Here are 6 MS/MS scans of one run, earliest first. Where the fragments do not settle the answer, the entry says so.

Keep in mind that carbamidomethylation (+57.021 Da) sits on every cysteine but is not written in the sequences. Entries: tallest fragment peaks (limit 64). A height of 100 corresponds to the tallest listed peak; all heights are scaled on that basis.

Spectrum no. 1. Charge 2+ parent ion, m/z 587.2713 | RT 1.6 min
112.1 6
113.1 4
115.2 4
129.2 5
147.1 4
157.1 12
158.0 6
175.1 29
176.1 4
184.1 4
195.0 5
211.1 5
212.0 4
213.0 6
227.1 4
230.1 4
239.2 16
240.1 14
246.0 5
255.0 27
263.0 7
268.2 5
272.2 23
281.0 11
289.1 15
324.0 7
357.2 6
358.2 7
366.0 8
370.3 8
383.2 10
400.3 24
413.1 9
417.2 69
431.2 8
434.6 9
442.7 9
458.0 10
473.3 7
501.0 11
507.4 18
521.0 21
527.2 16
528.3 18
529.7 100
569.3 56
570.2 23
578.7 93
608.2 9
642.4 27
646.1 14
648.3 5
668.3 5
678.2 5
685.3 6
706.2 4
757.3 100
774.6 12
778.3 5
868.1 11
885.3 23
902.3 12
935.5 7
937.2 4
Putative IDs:
1) DRQQNDQNR (confident)
Formula: C43H72N20O19
Theoretical neutral mass: 1172.5283 Da
Bond coverage: 8 of 8
Fragment annotation: 157.1 y1-H2O, 175.1 y1, 255.0 b2-NH3, 272.2 b2, 289.1 y2, 383.2 b3-NH3, 400.3 b3, 417.2 y3, 528.3 b4, 529.7 y8++, 578.7 prec-H2O++, 642.4 b5, 646.1 y5, 757.3 b6, 774.6 y6, 885.3 b7, 902.3 y7

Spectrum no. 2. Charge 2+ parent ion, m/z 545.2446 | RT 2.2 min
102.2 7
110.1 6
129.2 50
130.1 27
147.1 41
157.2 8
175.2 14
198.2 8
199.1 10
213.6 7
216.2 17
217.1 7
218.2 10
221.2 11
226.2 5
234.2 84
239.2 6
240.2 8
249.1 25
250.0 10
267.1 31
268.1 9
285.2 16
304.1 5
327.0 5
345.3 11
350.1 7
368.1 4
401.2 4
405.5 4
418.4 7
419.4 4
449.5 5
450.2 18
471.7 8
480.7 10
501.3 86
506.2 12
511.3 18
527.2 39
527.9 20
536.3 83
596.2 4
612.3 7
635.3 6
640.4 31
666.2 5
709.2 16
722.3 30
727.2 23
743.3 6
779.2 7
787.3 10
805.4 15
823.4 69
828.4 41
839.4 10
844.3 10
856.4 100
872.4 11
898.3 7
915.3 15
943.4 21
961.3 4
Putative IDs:
1) EHTSETTER (confident)
Formula: C42H68N14O20
Theoretical neutral mass: 1088.4734 Da
Bond coverage: 7 of 8
Fragment annotation: 102.2 a1, 110.1 immonium H, 157.2 y1-H2O, 175.2 y1, 239.2 a2, 249.1 b2-H2O, 267.1 b2, 304.1 y2, 350.1 b3-H2O, 368.1 b3, 471.7 y8-H2O++, 480.7 y8++, 506.2 y4, 536.3 prec-H2O++, 635.3 y5, 722.3 y6, 805.4 y7-H2O, 823.4 y7, 915.3 b8, 943.4 y8-NH3

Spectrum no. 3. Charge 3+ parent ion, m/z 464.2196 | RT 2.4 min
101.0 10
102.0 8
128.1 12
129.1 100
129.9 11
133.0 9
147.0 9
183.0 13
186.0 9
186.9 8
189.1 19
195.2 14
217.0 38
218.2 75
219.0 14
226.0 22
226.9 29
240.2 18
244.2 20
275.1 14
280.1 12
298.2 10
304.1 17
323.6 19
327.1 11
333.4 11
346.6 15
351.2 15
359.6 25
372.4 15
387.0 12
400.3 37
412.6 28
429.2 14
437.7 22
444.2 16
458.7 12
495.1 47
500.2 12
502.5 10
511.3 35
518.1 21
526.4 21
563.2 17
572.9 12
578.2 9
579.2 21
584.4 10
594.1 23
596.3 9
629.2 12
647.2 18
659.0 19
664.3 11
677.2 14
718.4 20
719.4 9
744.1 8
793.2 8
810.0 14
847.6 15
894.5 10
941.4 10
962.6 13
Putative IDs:
1) TDQAEKAEGAGDAK (confident)
Formula: C55H91N17O25
Theoretical neutral mass: 1389.6372 Da
Bond coverage: 6 of 13
Fragment annotation: 129.1 y1-H2O, 147.0 y1, 189.1 a2, 217.0 b2, 218.2 y2, 327.1 b3-H2O, 359.6 y8++, 444.2 y5-NH3, 500.2 y6-H2O, 518.1 y6, 647.2 y7, 718.4 y8, 719.4 y8 isotope

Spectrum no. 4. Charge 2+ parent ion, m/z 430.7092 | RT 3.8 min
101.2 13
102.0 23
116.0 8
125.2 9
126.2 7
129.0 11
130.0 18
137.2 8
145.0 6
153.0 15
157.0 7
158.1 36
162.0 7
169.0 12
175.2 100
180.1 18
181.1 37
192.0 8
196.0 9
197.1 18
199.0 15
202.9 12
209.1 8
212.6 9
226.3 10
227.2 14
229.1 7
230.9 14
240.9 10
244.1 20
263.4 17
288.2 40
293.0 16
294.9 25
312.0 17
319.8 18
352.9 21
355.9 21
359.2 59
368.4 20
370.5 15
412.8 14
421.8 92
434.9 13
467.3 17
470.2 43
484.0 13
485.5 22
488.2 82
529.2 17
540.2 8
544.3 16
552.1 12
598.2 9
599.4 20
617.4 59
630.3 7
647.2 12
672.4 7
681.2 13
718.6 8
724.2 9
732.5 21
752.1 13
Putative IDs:
1) QDEEALR (fairly confident)
Formula: C34H57N11O15
Theoretical neutral mass: 859.4036 Da
Bond coverage: 6 of 6
Fragment annotation: 101.2 a1, 157.0 y1-H2O, 158.1 y1-NH3, 175.2 y1, 244.1 b2, 288.2 y2, 359.2 y3, 421.8 prec-H2O++, 488.2 y4, 617.4 y5, 732.5 y6

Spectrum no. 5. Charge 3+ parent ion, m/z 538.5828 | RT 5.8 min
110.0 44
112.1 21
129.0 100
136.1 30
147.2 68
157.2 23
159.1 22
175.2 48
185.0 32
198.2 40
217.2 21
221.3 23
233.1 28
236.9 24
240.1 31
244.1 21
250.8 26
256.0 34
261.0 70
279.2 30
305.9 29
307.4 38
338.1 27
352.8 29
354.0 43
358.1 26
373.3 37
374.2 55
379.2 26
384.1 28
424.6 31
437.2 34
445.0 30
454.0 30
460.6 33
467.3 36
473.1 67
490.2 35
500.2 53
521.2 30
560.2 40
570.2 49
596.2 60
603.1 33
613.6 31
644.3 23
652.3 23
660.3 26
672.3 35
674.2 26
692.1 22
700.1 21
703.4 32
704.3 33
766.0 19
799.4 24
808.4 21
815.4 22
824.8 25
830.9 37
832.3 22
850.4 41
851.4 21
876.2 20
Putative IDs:
1) NKEQLSDM(ox)MM(ox)INK (leaning)
2) NKEQLSDM(ox)MM(ox)LNK (doubtful)
3) NKEQLSDM(ox)M(ox)MINK (doubtful)
4) NKEQLSDMM(ox)M(ox)INK (doubtful)
Fragment annotation for the leading candidate: 129.0 y1-H2O, 147.2 y1, 244.1 y2-NH3, 250.8 b4++, 261.0 y2, 307.4 b5++, 374.2 y3, 500.2 b4, 521.2 y4, 652.3 y5, 799.4 y6, 815.4 b7

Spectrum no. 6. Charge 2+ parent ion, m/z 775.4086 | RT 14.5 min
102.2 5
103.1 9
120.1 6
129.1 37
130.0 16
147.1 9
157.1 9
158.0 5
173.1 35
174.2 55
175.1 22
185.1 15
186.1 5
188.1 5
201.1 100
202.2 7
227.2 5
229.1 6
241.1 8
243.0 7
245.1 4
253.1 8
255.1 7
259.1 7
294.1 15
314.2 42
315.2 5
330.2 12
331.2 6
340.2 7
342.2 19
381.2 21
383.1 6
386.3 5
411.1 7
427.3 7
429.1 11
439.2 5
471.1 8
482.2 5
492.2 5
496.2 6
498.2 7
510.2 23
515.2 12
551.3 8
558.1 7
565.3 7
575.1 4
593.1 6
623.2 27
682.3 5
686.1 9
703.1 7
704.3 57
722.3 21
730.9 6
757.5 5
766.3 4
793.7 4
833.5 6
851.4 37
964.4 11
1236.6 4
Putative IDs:
1) AELANSIEVLESFK (confident)
Formula: C69H112N16O24
Theoretical neutral mass: 1548.8035 Da
Bond coverage: 10 of 13
Fragment annotation: 120.1 immonium F, 129.1 y1-H2O, 147.1 y1, 173.1 a2, 201.1 b2, 294.1 y2, 314.2 b3, 381.2 y3, 471.1 a5, 482.2 b5-NH3, 492.2 y4-H2O, 510.2 y4, 623.2 y5, 682.3 b7-NH3, 704.3 y6-H2O, 722.3 y6, 851.4 y7, 964.4 y8, 1236.6 y11

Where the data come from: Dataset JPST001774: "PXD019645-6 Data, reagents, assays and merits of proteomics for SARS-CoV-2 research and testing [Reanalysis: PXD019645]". The data also support Vero E6 genome annotation and spectral libraries for DIA and PRM assays of viral proteins. Digestion protease: trypsin. Acquisition was done on Orbitrap Fusion Lumos. Fragments were measured at unit resolution, so match them within 0.5 m/z.